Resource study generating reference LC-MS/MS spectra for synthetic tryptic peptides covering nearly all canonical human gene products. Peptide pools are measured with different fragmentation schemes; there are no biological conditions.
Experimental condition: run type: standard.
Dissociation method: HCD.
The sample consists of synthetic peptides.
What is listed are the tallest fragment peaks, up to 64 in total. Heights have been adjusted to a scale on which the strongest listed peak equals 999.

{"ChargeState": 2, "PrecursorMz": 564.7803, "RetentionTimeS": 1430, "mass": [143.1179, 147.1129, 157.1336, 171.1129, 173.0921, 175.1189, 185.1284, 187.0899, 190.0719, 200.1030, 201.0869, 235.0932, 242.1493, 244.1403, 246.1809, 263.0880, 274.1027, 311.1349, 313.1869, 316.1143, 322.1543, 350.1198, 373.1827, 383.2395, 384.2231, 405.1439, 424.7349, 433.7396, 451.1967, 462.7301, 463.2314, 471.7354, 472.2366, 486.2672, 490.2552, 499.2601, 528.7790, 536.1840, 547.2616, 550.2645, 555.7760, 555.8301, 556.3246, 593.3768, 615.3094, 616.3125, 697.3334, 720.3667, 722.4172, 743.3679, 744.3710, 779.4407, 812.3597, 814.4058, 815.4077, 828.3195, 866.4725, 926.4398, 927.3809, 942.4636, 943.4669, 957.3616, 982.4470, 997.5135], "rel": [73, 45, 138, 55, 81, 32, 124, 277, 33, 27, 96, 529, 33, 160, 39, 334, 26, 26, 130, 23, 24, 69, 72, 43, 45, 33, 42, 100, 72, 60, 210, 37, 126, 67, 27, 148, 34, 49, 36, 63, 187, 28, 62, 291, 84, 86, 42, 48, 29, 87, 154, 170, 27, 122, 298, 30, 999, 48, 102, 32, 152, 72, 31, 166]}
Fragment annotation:
866.4725	y8
235.0932	a2
263.0880	b2
593.3768	y5
555.7760	precursor-H2O(2+)
779.4407	y7
997.5135	y9
499.2601	y9(2+)
433.7396	y8(2+)
350.1198	b3
536.1840	b5
147.1129	y1
383.2395	y3
424.7349	y8-H2O(2+)
246.1809	y2
405.1439	int. MSGE
982.4470	b9
722.4172	y6
490.2552	y9-H2O(2+)
274.1027	int. SGE
Best hit: MMSGEPLHVK [very high]
Modified residues: none
Molecular formula: C48H81N13O14S2
Theoretical neutral mass: 1127.5467 Da
Share of listed intensity explained: 48%
Bonds covered: 8 of 9
Residues the ladder does not order: P6-L7